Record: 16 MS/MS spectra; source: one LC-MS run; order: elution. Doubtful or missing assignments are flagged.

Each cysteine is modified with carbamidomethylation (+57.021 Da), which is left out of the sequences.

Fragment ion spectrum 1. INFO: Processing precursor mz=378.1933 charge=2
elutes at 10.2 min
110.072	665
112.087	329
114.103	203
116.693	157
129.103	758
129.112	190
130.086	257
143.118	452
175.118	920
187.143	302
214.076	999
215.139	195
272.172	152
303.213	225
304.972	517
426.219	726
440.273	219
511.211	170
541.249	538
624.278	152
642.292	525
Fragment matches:
175.118: y1 +R
426.219: y4 +GHG
541.249: y5 +D
642.292: y6 +T
215.139: b2 +LT
624.278: y6-H2O
187.143: a2
110.072: immonium H
112.087: immonium R-NH3
129.112: immonium R
Best match: LTDGHGR
Confidence: almost certain
Chemical formula: C30H50N12O11
Mass error: -0.2 ppm
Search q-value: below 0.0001
Residues whose order the peaks leave open: G4-G6

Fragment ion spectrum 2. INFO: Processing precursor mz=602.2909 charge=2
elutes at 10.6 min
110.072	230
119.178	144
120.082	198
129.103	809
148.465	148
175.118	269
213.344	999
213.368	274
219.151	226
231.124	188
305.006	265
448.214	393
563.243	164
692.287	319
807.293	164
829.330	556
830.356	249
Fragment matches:
175.118: y1 +R
448.214: y4 +GSE
563.243: y5 +D
692.287: y6 +E
829.330: y7 +H
219.151: a2
110.072: immonium H
120.082: immonium F
Best match: VFKHEDGSER
Confidence: almost certain
Chemical formula: C51H78N16O18
Mass error: -0.6 ppm
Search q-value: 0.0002
Residues whose order the peaks leave open: V1-K3, G7-E9

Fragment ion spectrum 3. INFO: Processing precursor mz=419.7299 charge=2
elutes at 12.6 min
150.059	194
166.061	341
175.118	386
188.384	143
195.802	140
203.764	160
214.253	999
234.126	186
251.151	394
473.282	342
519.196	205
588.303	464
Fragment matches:
175.118: y1 +R
588.303: y5
251.151: b2 +LH
Best match: LHQPSTR
Confidence: highly likely
Chemical formula: C35H59N13O11
Mass error: -0.5 ppm
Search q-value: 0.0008
Residues whose order the peaks leave open: L1-H2, Q3-T6

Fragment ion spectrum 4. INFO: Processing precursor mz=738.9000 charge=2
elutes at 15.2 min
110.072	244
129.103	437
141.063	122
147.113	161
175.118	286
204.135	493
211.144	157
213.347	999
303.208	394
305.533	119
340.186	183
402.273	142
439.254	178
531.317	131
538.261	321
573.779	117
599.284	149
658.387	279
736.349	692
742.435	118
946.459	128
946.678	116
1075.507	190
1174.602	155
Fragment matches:
147.113: y1 +K
204.135: y2 +G
303.208: y3 +V
402.273: y4 +V
531.317: y5 +E
599.284: b5
736.349: b6 +H
538.261: b9++ +PIE
1174.602: b10 +V
129.103: y1-H2O
211.144: int PI
340.186: int PIE
439.254: int PIEV
110.072: immonium H
Best match: RQNAEHPIEVVGK
Confidence: almost certain
Chemical formula: C63H105N21O20
Mass error: +0.7 ppm
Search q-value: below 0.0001
Residues whose order the peaks leave open: R1-E5, P7-I8

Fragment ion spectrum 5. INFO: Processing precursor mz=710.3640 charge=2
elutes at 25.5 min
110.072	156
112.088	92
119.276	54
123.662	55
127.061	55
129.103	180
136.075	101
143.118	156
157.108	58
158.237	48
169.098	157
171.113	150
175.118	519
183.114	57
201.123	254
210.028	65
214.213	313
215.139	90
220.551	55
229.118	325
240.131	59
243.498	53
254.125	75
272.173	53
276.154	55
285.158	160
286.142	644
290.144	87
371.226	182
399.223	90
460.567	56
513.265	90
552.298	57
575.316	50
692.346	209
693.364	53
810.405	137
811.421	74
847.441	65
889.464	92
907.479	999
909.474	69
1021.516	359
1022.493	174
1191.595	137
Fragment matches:
175.118: y1 +R
290.144: y2 +D
810.405: y7
907.479: y8 +P
1021.516: y9 +N
1191.595: y11 +GL
229.118: b2 +VE
286.142: b3 +G
399.223: b4 +L
513.265: b5 +N
157.108: y1-H2O
692.346: y6-NH3
889.464: y8-H2O
693.364: b7-H2O
201.123: a2
371.226: a4
143.118: int GL-CO
171.113: int GL
285.158: int GLN
112.088: immonium R-NH3
Best match: VEGLNPTGSFKDR
Confidence: almost certain
Chemical formula: C61H98N18O21
Mass error: -1.4 ppm
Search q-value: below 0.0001
Residues whose order the peaks leave open: V1-E2, T7-K11

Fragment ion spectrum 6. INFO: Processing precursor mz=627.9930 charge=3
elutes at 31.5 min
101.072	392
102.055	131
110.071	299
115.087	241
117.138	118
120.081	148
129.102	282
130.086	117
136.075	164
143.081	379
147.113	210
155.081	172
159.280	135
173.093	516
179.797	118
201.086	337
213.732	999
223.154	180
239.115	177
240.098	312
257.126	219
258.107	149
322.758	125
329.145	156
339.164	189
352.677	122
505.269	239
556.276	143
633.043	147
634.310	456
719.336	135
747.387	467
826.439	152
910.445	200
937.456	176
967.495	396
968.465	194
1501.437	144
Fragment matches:
147.113: y1 +K
826.439: y7
201.086: b2 +AE
329.145: b3 +Q
556.276: b5 +QV
129.102: y1-H2O
130.086: y1-NH3
937.456: y8-NH3
173.093: a2
101.072: immonium Q
102.055: immonium E
110.071: immonium H
Best match: AEQQVASTLQTAHEQLK
Confidence: highly likely
Chemical formula: C79H132N24O29
Mass error: -1.1 ppm
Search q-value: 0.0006
Residues whose order the peaks leave open: A1-E2, Q4-V5, A6-Q10, T11-L16

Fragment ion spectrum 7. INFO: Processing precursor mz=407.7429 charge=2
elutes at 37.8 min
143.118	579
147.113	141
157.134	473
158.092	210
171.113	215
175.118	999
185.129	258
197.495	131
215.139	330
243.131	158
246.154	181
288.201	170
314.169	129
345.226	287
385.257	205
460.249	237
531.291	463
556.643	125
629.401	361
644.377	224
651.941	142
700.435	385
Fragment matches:
175.118: y1 +R
246.154: y2 +A
345.226: y3 +V
460.249: y4 +D
531.291: y5 +A
644.377: y6 +L
171.113: b2 +GL
158.092: y1-NH3
143.118: a2
157.134: int LA-CO
185.129: int LA
Best match: GLLADVAR
Confidence: almost certain
Chemical formula: C35H63N11O11
Mass error: +0.5 ppm
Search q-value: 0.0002
Residues whose order the peaks leave open: G1-L2

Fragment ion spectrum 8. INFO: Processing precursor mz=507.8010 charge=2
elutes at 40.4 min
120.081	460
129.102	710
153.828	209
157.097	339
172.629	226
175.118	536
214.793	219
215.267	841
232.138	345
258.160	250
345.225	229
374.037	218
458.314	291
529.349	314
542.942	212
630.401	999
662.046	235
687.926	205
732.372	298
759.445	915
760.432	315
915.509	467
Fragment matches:
175.118: y1 +R
232.138: y2 +G
345.225: y3 +L
458.314: y4 +L
529.349: y5 +A
630.401: y6 +T
759.445: y7 +E
915.509: y9 +GV
157.097: b2 +VG
129.102: a2
Best match: VGVETALLGR
Confidence: almost certain
Chemical formula: C44H79N13O14
Mass error: +0.5 ppm
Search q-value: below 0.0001
Residues whose order the peaks leave open: none

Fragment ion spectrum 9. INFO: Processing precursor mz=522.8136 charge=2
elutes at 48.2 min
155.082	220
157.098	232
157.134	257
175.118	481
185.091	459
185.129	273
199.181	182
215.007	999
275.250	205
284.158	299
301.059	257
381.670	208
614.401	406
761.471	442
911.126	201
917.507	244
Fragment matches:
175.118: y1 +R
614.401: y6
761.471: y7 +F
185.091: b2 +SP
284.158: b3 +V
157.098: a2
Best match: SPVFAVAVVR
Confidence: highly likely
Chemical formula: C49H81N13O12
Mass error: -0.1 ppm
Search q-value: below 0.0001
Residues whose order the peaks leave open: S1-P2, A5-V9

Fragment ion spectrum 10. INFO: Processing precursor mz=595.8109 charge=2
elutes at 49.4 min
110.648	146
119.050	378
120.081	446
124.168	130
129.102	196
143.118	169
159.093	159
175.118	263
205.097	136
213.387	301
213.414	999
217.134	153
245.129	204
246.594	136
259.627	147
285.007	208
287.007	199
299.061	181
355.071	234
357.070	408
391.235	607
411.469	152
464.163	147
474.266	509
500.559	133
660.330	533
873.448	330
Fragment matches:
175.118: y1 +R
474.266: y4 +IGE
660.330: y6 +AD
873.448: y8 +NV
205.097: b2 +FG
120.081: immonium F
Best match: FGINVADIGER
Confidence: almost certain
Chemical formula: C52H83N15O17
Mass error: -1.6 ppm
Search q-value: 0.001
Residues whose order the peaks leave open: F1-G2, N4-V5, A6-D7, I8-E10

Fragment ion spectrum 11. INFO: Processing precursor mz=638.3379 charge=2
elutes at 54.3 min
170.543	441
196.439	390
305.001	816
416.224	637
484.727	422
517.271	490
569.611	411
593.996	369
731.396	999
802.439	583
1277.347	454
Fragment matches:
416.224: y4
517.271: y5 +T
731.396: y7 +TI
802.439: y8 +A
Best match: QPFTATITGSPR
Confidence: highly likely
Chemical formula: C56H90N16O18
Mass error: -0.5 ppm
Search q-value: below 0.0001
Residues whose order the peaks leave open: Q1-T4, T6-I7, G9-R12

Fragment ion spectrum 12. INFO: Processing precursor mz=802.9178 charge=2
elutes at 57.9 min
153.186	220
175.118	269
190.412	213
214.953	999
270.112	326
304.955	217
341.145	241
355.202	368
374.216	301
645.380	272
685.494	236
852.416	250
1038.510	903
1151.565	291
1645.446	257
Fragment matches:
175.118: y1 +R
374.216: y4 +AAG
852.416: y8
1038.510: y10 +SV
341.145: b4
Best match: APGDIISVTYVDAAGR
Confidence: highly likely
Chemical formula: C70H113N19O24
Mass error: +0.3 ppm
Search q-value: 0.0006
Residues whose order the peaks leave open: A1-D4, S7-V8, T9-D12, A13-G15

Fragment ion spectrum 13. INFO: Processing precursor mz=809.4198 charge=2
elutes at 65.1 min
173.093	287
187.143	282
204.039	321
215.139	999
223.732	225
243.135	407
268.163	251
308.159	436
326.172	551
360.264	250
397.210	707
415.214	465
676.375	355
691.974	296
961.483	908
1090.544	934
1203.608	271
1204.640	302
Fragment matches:
676.375: y6
961.483: y9 +GEV
1090.544: y10 +E
1203.608: y11 +L
243.135: b2 +EI
415.214: b4 +TA
326.172: b3-H2O
397.210: b4-H2O
215.139: a2
173.093: int TA
Best match: EITALEGEVATLSER
Confidence: highly likely
Chemical formula: C68H116N18O27
Mass error: -0.4 ppm
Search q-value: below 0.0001
Residues whose order the peaks leave open: E1-I2, T3-A4, G7-V9, A10-R15

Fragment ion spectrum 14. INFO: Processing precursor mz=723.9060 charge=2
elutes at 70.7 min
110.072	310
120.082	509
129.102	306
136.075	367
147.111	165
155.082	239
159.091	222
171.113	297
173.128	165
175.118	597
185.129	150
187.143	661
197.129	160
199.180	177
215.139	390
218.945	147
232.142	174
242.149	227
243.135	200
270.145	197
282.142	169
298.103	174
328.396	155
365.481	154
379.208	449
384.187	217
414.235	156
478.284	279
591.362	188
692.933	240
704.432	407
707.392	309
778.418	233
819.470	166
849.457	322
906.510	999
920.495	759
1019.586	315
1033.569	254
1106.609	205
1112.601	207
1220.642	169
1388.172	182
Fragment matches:
175.118: y1 +R
232.142: y2 +G
707.392: y7
778.418: y8 +A
849.457: y9 +A
920.495: y10 +A
1033.569: y11 +I
215.139: b2 +TL
414.235: b5 +AGA
197.129: b2-H2O
187.143: a2
242.149: int LAG
136.075: immonium Y
Best match: TLAGAIAAAGYALAGR
Confidence: almost certain
Chemical formula: C64H107N19O19
Mass error: -1.1 ppm
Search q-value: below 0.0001
Residues whose order the peaks leave open: T1-L2, A3-A5, G10-A14
Likely co-fragmented peptide: LGGNSLSDLLVFGR/2 at m/z 724.40, with b2 171.113, y3 379.208, y5 591.362, y7 819.470, y8 906.510, y9 1019.586

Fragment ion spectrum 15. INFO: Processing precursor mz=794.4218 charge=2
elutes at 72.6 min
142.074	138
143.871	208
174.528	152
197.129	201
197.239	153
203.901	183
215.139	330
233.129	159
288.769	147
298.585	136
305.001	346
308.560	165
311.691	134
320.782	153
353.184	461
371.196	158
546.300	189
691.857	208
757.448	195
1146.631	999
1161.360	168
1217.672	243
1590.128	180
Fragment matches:
757.448: y7
1146.631: y10 +PYE
1217.672: y11 +A
371.196: b3 +ELQ
353.184: b3-H2O
215.139: a2
Best match: ELQAPYELVAEVAR
Confidence: about even

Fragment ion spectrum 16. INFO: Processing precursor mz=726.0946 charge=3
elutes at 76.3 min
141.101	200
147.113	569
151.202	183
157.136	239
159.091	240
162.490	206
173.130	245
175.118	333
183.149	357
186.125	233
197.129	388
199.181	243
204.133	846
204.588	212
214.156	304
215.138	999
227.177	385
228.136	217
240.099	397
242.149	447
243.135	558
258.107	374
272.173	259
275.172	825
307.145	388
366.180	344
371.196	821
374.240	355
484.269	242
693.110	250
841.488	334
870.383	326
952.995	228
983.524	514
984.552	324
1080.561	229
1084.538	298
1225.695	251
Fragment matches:
147.113: y1 +K
204.133: y2 +G
275.172: y3 +A
374.240: y4 +V
243.135: b2 +LE
371.196: b3 +Q
484.269: b4 +L
186.125: y2-H2O
215.138: a2
228.136: int VAG
Best match: LEQLLLDEQRPIQLIVAGK
Confidence: highly likely
Chemical formula: C98H170N26O29
Mass error: -0.3 ppm
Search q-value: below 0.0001
Residues whose order the peaks leave open: L1-E2, L5-I15

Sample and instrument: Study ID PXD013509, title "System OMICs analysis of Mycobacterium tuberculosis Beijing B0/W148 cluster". organism=Mycobacterium tuberculosis. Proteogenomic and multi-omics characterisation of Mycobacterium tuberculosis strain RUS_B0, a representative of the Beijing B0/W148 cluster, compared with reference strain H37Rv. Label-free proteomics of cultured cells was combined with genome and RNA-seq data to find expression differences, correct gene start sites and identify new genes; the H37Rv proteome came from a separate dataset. The digesting enzyme was trypsin. MS used: Q Exactive.